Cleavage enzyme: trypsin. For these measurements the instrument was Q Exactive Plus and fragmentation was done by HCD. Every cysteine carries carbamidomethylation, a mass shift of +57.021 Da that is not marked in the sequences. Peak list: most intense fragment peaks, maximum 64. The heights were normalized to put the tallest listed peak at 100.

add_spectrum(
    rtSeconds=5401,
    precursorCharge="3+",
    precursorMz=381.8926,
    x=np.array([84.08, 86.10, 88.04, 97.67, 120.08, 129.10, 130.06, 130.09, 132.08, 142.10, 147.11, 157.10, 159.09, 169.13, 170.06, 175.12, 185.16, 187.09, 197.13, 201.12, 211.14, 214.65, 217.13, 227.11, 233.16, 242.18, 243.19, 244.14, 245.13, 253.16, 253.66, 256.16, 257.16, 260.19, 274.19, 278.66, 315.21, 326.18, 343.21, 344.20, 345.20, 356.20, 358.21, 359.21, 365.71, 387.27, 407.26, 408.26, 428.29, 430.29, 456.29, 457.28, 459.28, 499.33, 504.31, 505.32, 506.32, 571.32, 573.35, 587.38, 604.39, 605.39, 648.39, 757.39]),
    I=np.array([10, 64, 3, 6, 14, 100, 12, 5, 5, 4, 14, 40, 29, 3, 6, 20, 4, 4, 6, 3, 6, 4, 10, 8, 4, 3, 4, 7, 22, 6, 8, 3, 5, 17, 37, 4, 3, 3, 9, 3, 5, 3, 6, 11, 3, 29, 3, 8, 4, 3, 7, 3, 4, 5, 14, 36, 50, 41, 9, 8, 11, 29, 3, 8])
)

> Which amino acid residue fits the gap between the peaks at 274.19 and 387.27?
The interval measures 113.08 and matches leucine or isoleucine (L/I), residue mass 113.08.

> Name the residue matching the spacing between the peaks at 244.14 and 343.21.
Subtraction gives 99.07, which matches the residue mass of valine (V) (99.07).

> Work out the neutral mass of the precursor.
It comes to 1142.656 Da, via (m/z − 1.00728) × 3.

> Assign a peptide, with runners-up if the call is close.
SRVLDWIVR
Estimated confidence: 99%
Runners-up: none in contention

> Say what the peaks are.
y(1) = 175.12 | y(2) = 274.19 | y(3) = 387.27 | y(4) = 573.35 | b(2) = 244.14 | b(3) = 343.21 | b(4) = 456.29 | b(5) = 571.32 | b(6) = 757.39 | y(2)-NH3 = 257.16 | y(4)-NH3++ = 278.66 | b(2)-NH3 = 227.11 | b(3)-NH3 = 326.18 | a(3) = 315.21 | a(4) = 428.29 | imm L/I = 86.10 | imm D = 88.04 | imm W = 159.09

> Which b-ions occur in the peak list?
b2, b3, b4, b5 and b6.

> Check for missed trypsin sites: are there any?
1: after R2.